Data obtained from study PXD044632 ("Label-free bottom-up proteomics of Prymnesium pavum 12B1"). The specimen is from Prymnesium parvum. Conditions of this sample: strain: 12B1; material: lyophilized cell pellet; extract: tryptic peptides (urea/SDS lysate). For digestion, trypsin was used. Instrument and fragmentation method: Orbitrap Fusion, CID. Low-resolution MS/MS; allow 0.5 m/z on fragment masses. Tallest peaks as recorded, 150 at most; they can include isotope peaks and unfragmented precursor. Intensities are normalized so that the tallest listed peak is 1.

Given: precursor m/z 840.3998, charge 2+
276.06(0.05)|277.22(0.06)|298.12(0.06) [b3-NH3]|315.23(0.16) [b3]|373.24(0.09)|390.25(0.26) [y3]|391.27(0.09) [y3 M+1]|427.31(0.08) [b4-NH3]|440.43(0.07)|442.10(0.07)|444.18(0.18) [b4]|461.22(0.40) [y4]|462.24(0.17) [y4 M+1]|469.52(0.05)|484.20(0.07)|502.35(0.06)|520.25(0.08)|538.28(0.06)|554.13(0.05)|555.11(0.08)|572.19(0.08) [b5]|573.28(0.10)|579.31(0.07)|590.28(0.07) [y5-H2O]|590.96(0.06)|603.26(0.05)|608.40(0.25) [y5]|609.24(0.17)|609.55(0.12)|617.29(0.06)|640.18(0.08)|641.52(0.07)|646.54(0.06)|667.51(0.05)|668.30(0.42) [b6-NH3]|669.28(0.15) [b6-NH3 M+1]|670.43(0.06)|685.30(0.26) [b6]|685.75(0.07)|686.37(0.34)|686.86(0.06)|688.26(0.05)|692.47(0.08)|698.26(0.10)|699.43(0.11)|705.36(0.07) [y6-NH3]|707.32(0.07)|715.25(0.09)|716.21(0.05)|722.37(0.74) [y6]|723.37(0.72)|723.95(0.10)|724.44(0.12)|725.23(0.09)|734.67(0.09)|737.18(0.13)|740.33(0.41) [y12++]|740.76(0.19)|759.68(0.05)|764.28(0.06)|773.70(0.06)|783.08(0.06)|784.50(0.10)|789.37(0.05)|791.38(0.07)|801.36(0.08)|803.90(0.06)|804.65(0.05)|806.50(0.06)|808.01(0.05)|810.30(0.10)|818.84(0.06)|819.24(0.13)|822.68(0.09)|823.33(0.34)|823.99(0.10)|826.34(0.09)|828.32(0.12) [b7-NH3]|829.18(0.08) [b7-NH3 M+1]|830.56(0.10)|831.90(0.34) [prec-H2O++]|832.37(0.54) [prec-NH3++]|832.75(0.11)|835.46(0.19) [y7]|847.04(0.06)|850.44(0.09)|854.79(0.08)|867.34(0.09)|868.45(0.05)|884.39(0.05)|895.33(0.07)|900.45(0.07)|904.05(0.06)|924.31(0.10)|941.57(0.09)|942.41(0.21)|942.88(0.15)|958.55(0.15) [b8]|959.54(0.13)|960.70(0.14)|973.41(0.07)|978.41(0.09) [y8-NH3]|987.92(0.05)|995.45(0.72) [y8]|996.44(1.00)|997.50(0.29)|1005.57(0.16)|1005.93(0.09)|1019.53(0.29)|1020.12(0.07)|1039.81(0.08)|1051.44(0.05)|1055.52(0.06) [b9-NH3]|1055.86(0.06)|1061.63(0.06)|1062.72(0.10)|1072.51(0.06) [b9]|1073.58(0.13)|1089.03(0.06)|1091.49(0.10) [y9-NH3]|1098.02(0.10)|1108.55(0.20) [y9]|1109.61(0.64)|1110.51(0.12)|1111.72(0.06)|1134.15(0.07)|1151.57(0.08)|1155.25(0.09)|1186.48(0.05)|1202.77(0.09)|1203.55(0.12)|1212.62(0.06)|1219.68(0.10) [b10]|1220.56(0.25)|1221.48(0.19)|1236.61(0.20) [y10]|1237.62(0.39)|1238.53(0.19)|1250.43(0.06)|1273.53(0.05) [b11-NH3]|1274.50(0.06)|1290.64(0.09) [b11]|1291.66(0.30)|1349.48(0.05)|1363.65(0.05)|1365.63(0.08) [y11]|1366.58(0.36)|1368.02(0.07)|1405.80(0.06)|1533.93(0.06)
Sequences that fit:
#1 NSLEQLC(+57.02)INFANEK (confident, 99%)
Modified residues: carbamidomethylation on C7
Molecular formula: C71H114N20O25S
Calculated monoisotopic mass: 1678.7985 Da
Precursor neutral mass: 1678.785 Da